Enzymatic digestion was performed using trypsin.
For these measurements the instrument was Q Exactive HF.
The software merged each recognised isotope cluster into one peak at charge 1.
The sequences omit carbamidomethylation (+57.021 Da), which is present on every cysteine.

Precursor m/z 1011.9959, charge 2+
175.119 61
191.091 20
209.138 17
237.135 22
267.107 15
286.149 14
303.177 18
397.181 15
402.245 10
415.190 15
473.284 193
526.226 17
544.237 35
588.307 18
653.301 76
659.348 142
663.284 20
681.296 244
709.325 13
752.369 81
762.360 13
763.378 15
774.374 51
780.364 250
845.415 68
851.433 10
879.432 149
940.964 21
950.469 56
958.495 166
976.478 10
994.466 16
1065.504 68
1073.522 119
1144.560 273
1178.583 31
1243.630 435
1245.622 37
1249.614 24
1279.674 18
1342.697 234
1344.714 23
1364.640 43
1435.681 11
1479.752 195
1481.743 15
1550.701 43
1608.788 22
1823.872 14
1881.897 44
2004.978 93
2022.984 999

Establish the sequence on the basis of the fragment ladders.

Taking the precursor at m/z 1011.9959 with its charge of 2+, we get a neutral mass of 2021.977 Da.

The y ladder begins at 19.018 (water plus a proton) and is read from the C-terminus:
y1 175.119: +156.101 = R
y2 303.177: +128.058 = Q
y3 402.245: +99.068 = V
y4 473.284: +71.039 = A
y5 588.307: +115.023 = D
y6 659.348: +71.041 = A
y7 774.374: +115.026 = D
y8 845.415: +71.041 = A
y9 958.495: +113.080 = L/I
y10 1073.522: +115.027 = D
y11 1144.560: +71.038 = A
y12 1243.630: +99.070 = V
y13 1342.697: +99.067 = V
y14 1479.752: +137.055 = H
y15 1608.788: +129.036 = E
y ion 1823.872: +215.084 = a gap consistent with N + T, or Q + S
Last y ion to MH+: 199.11 = a gap consistent with A + K, or A + Q

b series read N-terminus first; origin at a proton (1.007):
b ion 415.190: +414.183 = an unassigned stretch
b ion 544.237: +129.047 = E
b ion 681.296: +137.059 = H
b ion 780.364: +99.068 = V
b ion 879.432: +99.068 = V
b ion 950.469: +71.037 = A
b ion 1065.504: +115.035 = D
b ion 1178.583: +113.079 = L/I
b ion 1249.614: +71.031 = A
b ion 1364.640: +115.026 = D
b ion 1435.681: +71.041 = A
b ion 1550.701: +115.020 = D

What the steps support is (199.11 Da)(215.084 Da)EHVVADLADADAVQR; they leave the rest open. L stands for leucine or isoleucine, which have the same mass.

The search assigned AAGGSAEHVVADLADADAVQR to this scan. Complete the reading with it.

199.11 Da is AAG, whose residues add up to 199.096.
215.084 Da is GSA, whose residues add up to 215.091.
Its calculated mass is 2021.977 Da, and the precursor gives 2021.977.

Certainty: confident
Ion assignments: y1 = 175.119, internal HV-CO = 209.138, internal HV = 237.135, internal EH = 267.107, y2-NH3 = 286.149, y2 = 303.177, b6-H2O = 397.181, y3 = 402.245, b6 = 415.190, y4 = 473.284, b7-H2O = 526.226, b7 = 544.237, y5 = 588.307, a8 = 653.301, y6 = 659.348, b8-H2O = 663.284, b8 = 681.296, a9 = 752.369, b9-H2O = 762.360, y7 = 774.374, b9 = 780.364, y8 = 845.415, a10 = 851.433, b10 = 879.432, y19++ = 940.964, b11 = 950.469, y9 = 958.495, y20++ = 976.478, b12 = 1065.504, y10 = 1073.522, y11 = 1144.560, b13 = 1178.583, y12 = 1243.630, b14 = 1249.614, y13 = 1342.697, b15 = 1364.640, b16 = 1435.681, y14 = 1479.752, b17 = 1550.701, y15 = 1608.788, y18 = 1823.872, parent = 2022.984